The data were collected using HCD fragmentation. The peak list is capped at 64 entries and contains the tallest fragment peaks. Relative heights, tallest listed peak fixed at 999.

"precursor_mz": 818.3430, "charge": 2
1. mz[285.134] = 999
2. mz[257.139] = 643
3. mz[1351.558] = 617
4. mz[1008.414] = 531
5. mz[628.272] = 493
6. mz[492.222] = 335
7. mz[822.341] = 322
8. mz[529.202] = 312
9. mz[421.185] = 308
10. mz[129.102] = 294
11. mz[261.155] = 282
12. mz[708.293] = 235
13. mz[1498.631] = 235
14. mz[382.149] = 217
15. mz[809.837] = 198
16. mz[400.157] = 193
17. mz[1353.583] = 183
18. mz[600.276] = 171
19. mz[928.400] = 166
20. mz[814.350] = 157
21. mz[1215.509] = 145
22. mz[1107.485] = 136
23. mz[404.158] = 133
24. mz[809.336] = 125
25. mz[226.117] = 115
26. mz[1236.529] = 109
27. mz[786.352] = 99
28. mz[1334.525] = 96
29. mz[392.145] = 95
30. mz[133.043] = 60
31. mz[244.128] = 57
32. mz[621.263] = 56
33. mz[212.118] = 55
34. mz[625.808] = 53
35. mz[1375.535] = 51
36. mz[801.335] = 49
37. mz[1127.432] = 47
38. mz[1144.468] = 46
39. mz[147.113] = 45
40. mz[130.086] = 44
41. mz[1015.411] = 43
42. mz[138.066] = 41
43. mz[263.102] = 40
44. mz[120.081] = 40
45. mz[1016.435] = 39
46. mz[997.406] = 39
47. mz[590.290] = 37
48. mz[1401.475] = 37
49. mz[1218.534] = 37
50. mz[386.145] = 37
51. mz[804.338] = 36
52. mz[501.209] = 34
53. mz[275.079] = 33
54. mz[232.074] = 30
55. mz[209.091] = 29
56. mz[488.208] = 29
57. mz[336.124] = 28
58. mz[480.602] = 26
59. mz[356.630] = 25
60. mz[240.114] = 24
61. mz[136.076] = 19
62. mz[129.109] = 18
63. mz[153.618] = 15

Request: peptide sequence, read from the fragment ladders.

Precursor record: m/z 818.3430 | charge 2+ | neutral mass 1634.671 Da.

Starting from water plus a proton (19.018), the y series reads from the C-terminus:
y1 147.113: +128.095 = K
y2 261.155: +114.042 = N
y3 421.185: +160.030 = C(+57.02)
y4 492.222: +71.037 = A
y5 621.263: +129.041 = E
y6 708.293: +87.030 = S
y7 822.341: +114.048 = N
y8 1008.414: +186.073 = W
y9 1107.485: +99.071 = V
y10 1236.529: +129.044 = E
y11 1351.558: +115.029 = D
y12 1498.631: +147.073 = F
Interval from the last y ion to the full peptide (MH+): 137.05 = H

In the b series, reading runs from the N-terminus and begins at a proton (1.007):
b2 285.134: +284.127 = a gap consistent with F + H
b3 400.157: +115.023 = D
b4 529.202: +129.045 = E
b5 628.272: +99.070 = V
b6 814.350: +186.078 = W
b7 928.400: +114.050 = N
b9 1144.468: +216.068 = a gap consistent with D + T, or E + S
b10 1215.509: +71.041 = A
b11 1375.535: +160.026 = C(+57.02)
MH+ less water exceeds the last b ion by 242.13, corresponding to a gap consistent with E + L/I, or K + N

The sequence assigned to this spectrum is HFDEVWNSEAC(cam)NK, and its computed mass is 1634.678 Da.

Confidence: 0.99
Annotation:
120.081 → immonium F
129.102 → y1-H2O
130.086 → y1-NH3
133.043 → immonium C(cam)
147.113 → y1
232.074 → AC(cam) internal
244.128 → y2-NH3
257.139 → a2
261.155 → y2
263.102 → FD internal
275.079 → C(cam)N internal
285.134 → b2
382.149 → b3-H2O
392.145 → FDE internal
400.157 → b3
404.158 → y3-NH3
421.185 → y3
492.222 → y4
501.209 → a4
529.202 → b4
600.276 → a5
621.263 → y5
628.272 → b5
708.293 → y6
786.352 → a6
804.338 → y7-H2O
809.336 → parent-H2O++
809.837 → parent-NH3++
814.350 → b6
822.341 → y7
928.400 → b7
997.406 → b8-H2O
1008.414 → y8
1015.411 → b8
1107.485 → y9
1127.432 → b9-NH3
1144.468 → b9
1215.509 → b10
1218.534 → y10-H2O
1236.529 → y10
1334.525 → y11-NH3
1351.558 → y11
1375.535 → b11
1498.631 → y12